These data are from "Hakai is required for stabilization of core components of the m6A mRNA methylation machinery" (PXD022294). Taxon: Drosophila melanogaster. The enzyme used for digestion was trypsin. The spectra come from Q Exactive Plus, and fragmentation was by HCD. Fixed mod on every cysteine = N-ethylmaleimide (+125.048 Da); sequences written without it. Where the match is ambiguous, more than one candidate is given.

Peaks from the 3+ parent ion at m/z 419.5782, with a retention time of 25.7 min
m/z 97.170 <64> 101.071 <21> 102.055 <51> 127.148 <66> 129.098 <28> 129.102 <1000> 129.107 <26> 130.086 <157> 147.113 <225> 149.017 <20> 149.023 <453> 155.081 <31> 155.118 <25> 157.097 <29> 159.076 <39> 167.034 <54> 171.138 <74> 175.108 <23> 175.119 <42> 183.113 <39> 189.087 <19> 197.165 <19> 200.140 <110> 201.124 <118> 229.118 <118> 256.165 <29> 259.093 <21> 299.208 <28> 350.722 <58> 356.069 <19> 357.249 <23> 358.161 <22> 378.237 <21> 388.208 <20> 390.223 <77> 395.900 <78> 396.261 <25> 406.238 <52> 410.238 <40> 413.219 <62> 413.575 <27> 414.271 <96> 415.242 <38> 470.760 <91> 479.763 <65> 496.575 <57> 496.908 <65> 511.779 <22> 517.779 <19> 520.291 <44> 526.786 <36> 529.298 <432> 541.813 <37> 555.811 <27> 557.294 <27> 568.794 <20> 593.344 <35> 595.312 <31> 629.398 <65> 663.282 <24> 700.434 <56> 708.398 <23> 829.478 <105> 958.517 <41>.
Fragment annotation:
102.055 → immonium E
129.102 → y(1)-H2O
130.086 → y(1)-NH3
147.113 → y(1)
183.113 → b(2)-NH3
200.140 → b(2)
299.208 → b(3)
350.722 → y(7)++
357.249 → y(3)
358.161 → internal VEE
395.900 → y(11)+++
396.261 → y(4)-H2O
406.238 → y(8)-H2O++
410.238 → b(4)-H2O
413.575 → prec-H2O+++
414.271 → y(4)
415.242 → y(8)++
470.760 → y(9)-H2O++
479.763 → y(9)++
520.291 → y(10)-H2O++
529.298 → y(10)++
555.811 → b(11)++
557.294 → b(5)
593.344 → y(11)++
629.398 → y(6)
700.434 → y(7)
829.478 → y(8)
958.517 → y(9)
Sequence: AKVEEASKGPLK
Reliability: 99%
Formula: C55H97N15O18
Calculated mass: 1255.7136 Da
Explained intensity: 62%
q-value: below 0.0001